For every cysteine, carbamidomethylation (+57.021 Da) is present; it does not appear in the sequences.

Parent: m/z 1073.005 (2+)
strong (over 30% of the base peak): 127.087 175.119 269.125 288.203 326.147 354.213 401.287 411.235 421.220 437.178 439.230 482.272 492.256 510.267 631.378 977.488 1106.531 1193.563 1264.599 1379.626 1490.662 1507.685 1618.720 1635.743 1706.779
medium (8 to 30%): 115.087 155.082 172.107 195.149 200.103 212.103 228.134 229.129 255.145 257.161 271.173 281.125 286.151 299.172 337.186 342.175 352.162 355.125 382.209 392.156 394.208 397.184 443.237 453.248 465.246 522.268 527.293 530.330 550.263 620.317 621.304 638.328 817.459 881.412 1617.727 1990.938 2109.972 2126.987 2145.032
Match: GPGGGLAQQDASECWTEIIR (confidence 0.99)
PTMs: only the fixed ones | Share of listed intensity explained: 80% | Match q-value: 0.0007 | Observed mass: 2143.995 Da
Labelled peaks: a6 411.235, y10 1264.599, y11 1379.626, y1 175.119, y14 1706.779, b6-H2O 421.220, y9 1193.563, y12 1507.685, b6 439.230, b5 326.147, y7 977.488, y13 1635.743, a2 127.087, y3 401.287, b4 269.125, a7 482.272, b7-H2O 492.256, y2 288.203, y5 631.378, y13-NH3 1618.720, b7 510.267, y12-NH3 1490.662, y8 1106.531, y6 817.459, b2 155.082, y4 530.330, b3 212.103, internal PGGGL 382.209, b8 638.328, internal GGL 228.134, internal AQ 200.103, internal AQ-CO 172.107, prec 2145.032, b8-NH3 621.304, internal PGGGLA 453.248, y18 1990.938, b8-H2O 620.317, internal GGLA 299.172, b10 881.412, y13-H2O 1617.727

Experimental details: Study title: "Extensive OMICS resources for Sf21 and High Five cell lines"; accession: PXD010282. The study's record names Spodoptera frugiperda and Trichoplusia ni. Sample conditions: strain: Sf21; material: cells; extract: tryptic peptides, high pH reversed-phase prefractionated; method: MaxQuant Andromeda peak list, HCD FTMS. Digestion of the proteins employed trypsin. Peaks come from MaxQuant's processed lists, in which most multiply charged fragments are given as 1+.